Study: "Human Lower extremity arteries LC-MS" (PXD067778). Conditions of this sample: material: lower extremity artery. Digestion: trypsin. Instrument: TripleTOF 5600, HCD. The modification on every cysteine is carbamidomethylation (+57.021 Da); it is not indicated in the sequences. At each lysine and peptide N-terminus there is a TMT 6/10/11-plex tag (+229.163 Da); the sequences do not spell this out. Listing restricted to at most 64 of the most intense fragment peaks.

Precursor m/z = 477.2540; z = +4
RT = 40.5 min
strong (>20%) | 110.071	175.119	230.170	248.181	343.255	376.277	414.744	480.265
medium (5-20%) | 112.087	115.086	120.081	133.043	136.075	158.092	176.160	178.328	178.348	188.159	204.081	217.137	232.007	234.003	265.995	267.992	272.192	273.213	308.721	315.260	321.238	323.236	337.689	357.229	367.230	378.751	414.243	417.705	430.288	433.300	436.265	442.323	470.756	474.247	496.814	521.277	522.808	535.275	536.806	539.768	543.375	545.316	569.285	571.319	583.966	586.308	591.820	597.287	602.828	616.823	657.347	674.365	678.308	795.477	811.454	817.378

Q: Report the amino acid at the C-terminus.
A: R (arginine).

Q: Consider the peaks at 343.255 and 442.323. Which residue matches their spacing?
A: That is a gap of 99.068, so it matches valine (V) (residue mass 99.068).

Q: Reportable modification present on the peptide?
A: Negative.

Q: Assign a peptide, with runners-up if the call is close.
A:
1) IVRDDMLCAGNTRR (firm)

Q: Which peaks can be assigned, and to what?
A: y1+ (175.119), y6+ (674.365), y6++ (337.689), y7++ (417.705), y8++ (474.247), y9++ (539.768), y10++ (597.287), b1+ (343.255), b2+ (442.323), b4++ (357.229), b5++ (414.744), b6++ (480.265), b7++ (536.806), b8++ (616.823), y1-NH3+ (158.092), y5-NH3+ (586.308), y6-NH3+ (657.347), y7-NH3+ (817.378), b5-NH3+ (811.454), a1+ (315.260), immonium R-NH3 (112.087), immonium C(cam) (133.043), tag ion (230.170)

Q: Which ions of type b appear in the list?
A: b1, b2, b4, b5, b6, b7 and b8.

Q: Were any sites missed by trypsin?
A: Count: 2. Location: after R3 and R13.

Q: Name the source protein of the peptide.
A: Tryptase beta-2 (TPSB2, P20231), residues 204 to 217 (not unique: other genes encoding it, 1).